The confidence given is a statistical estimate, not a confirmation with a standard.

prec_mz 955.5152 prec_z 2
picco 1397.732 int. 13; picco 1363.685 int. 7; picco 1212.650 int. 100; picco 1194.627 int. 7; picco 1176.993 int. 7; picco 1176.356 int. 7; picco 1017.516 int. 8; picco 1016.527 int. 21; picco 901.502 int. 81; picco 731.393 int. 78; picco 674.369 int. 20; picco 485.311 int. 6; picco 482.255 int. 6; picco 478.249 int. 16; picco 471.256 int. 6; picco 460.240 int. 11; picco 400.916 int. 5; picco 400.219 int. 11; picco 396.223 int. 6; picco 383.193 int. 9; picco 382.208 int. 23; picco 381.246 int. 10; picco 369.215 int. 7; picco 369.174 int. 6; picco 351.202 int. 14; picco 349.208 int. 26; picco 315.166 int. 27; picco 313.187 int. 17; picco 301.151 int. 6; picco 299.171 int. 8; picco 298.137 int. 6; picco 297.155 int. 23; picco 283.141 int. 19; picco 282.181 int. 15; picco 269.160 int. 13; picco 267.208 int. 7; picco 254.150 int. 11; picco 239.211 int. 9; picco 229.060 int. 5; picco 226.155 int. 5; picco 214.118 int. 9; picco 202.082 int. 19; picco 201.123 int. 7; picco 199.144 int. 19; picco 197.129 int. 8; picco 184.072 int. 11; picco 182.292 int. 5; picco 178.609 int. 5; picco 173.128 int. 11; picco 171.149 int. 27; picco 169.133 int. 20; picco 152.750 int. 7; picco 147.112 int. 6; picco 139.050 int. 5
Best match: VVNSLGQPVDGLGPVETTK
ID confidence: secure, 99%
Modified residues: none | Calculated mass: 1909.0157 Da | Error: +0.1 ppm | Explained intensity: 80% | Bonds covered: 12 of 18 | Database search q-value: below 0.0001 | Source protein: ATP synthase subunit alpha (atpA, A0A0B6AST7) | Protein positions: 107-125 | Order not fixed by the main ion series: G6-Q7, P8-V9, G11-L12, P14-V15
Ion assignments: 147.11 -> y1, 169.13 -> internal PV-CO, 171.15 -> a2, 173.13 -> internal SL-CO, 184.07 -> internal NS-H2O, 197.13 -> internal PV, 199.14 -> b2, 201.12 -> internal SL, 202.08 -> internal NS, 214.12 -> internal VN, 254.15 -> internal GPV, 283.14 -> internal GQP, 297.16 -> internal NSL-H2O, 299.17 -> internal LGQ, 301.15 -> internal VNS, 313.19 -> b3, 315.17 -> internal NSL, 349.21 -> y3, 369.17 -> internal PVDG, 382.21 -> b4-H2O, 383.19 -> b4-NH3, 396.22 -> internal LGQP, 400.22 -> b4, 460.24 -> y4-H2O, 478.25 -> y4, 674.37 -> y6, 731.39 -> y7, 901.50 -> y9, 1016.53 -> y10, 1194.63 -> y12-H2O, 1212.65 -> y12, 1397.73 -> y14

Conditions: The sample material stems from Priestia megaterium NBRC 15308 = ATCC 14581. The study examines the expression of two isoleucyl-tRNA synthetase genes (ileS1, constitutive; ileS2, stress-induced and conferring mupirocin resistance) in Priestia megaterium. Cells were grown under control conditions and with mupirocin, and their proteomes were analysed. Sample conditions: strain: NBRC 15308 (ATCC 14581). The protease here was trypsin. The peptides were measured on Q Exactive.